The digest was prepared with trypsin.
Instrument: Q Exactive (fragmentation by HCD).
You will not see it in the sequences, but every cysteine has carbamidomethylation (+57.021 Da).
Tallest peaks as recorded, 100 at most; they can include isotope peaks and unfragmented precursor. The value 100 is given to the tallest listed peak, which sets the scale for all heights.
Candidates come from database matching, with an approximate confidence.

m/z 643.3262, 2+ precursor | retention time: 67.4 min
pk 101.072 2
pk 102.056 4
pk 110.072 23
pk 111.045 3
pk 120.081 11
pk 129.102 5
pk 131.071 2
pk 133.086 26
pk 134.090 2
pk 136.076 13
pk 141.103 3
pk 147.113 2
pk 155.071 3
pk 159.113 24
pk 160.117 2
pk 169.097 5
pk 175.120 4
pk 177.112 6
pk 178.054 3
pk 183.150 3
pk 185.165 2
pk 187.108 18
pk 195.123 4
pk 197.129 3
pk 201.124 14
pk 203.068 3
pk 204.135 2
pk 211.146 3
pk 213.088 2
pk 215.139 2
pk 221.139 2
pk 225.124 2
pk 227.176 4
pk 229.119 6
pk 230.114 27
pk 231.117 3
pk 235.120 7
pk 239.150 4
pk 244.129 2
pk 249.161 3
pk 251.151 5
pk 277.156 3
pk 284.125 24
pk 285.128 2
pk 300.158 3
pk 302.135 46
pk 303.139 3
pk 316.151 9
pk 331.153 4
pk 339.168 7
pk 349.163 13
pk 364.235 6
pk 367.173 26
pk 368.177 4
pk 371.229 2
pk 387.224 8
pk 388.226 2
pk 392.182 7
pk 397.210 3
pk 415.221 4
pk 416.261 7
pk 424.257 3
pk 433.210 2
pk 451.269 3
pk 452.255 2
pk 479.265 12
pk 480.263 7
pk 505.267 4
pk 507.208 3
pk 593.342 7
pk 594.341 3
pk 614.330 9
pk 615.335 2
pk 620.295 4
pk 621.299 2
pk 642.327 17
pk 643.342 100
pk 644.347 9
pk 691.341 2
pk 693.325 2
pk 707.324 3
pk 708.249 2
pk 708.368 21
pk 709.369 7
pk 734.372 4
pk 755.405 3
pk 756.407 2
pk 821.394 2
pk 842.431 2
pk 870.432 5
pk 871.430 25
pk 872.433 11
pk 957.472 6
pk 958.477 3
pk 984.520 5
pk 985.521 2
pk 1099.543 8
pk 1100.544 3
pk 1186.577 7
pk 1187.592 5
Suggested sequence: VSDLYDLIHPN
Confidence: confident, 99%
PTMs: none | Formula: C58H88N14O19 | Theoretical neutral mass: 1284.6350 Da | Explained intensity: 58% | Bonds covered: 8 of 10
Marked peaks:
- 230.114: y2
- 367.173: y3
- 593.342: y5
- 708.368: y6
- 871.430: y7
- 984.520: y8
- 1099.543: y9
- 1186.577: y10
- 187.108: b2
- 302.135: b3
- 415.221: b4
- 213.088: y2-NH3
- 349.163: y3-H2O
- 691.341: y6-NH3
- 169.097: b2-H2O
- 284.125: b3-H2O
- 397.210: b4-H2O
- 159.113: a2
- 387.224: a4
- 201.124: internal DL-CO
- 203.068: internal SD
- 227.176: internal LI
- 229.119: internal DL
- 235.120: internal HP
- 249.161: internal LY-CO
- 251.151: internal IH
- 277.156: internal LY
- 316.151: internal SDL
- 364.235: internal LIH
- 392.182: internal DLY
- 479.265: internal DLIH
- 505.267: internal LYDL
- 507.208: internal DLYD
- 110.072: imm H
- 136.076: imm Y
- 160.117: a2 isotope
- 231.117: y2 isotope
- 285.128: b3-H2O isotope
- 303.139: b3 isotope
- 368.177: y3 isotope
- 388.226: a4 isotope
- 594.341: y5 isotope
- 709.369: y6 isotope
- 872.433: y7 isotope
- 985.521: y8 isotope
- 1100.544: y9 isotope